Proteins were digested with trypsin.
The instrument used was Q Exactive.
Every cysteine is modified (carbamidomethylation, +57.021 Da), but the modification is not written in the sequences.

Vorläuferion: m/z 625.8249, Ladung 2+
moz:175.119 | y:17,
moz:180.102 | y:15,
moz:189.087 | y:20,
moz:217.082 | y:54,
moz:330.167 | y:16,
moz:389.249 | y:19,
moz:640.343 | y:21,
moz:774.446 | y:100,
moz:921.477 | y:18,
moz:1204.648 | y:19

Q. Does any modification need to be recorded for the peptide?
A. Yes, specifically oxidation on M4.

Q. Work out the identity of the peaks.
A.
ion	m/z
y(1)	175.119
y(3)	389.249
y(7)	774.446
y(8)	921.477
b(2)	217.082
b(3)	330.167
a(2)	189.087

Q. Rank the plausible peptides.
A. SELM[Oxidation]GTQVITR
Estimated confidence: 99%